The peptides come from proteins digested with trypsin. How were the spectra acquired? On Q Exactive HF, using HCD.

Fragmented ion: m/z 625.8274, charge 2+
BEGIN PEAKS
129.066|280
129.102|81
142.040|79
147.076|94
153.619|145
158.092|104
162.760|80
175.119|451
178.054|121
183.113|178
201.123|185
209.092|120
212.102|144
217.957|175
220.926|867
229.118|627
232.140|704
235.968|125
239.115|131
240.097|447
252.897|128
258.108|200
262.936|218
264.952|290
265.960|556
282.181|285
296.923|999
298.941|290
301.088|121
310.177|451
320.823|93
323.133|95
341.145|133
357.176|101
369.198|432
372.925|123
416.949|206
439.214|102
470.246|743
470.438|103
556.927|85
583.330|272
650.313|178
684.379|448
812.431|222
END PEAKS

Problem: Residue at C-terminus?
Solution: R, that is, arginine.

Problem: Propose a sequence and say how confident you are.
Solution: (-17.03)-QVVEQTITHGR
Match confidence: 0.99
Runners-up: n/a

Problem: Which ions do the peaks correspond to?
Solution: y1 175.119, y2 232.140, y3 369.198, y4 470.246, y5 583.330, y6 684.379, y7 812.431, b3 310.177, b4 439.214, y1-NH3 158.092, b6-H2O 650.313, a2 183.113, a3 282.181, VEQ internal 357.176

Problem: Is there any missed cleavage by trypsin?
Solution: Count: 0.

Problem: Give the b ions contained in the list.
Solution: b3 and b4.

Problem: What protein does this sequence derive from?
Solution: Cbb3-type cytochrome c oxidase subunit (ccoP, A0AAJ5ZA88, Aeromonas caviae), residues 284 to 294 (shared; other genes: 1).